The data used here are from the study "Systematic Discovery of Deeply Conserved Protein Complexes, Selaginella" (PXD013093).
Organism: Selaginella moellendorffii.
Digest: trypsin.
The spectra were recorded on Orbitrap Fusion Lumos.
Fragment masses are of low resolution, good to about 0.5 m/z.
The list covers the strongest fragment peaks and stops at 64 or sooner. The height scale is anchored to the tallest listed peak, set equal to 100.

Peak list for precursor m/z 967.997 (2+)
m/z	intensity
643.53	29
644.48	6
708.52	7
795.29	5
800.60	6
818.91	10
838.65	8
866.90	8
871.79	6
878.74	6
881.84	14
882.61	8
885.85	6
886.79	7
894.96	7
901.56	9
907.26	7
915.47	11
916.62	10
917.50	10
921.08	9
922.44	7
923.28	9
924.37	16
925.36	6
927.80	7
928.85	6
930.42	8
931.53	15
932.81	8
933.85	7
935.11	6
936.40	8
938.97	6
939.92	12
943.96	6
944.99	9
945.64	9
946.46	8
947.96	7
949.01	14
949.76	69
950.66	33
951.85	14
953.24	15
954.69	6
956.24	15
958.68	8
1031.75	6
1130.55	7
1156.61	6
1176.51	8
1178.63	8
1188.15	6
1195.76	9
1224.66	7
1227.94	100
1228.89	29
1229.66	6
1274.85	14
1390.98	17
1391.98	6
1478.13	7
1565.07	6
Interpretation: WLASSYPVDSSVPAGALSK
Match confidence: 99%
PTMs: none
Monoisotopic mass: 1933.9785 Da
Share of listed intensity explained: 31%
Precursor neutral mass: 1933.979 Da
Matched peaks:
y13 1227.94
y13+i 1228.89
y7 643.53
y14 1390.98
b12-18 1274.85
y17(2+) 818.91
b6 708.52
b8-18 886.79
y7+i 644.48
y16 1565.07
y14+i 1391.98
y11 1031.75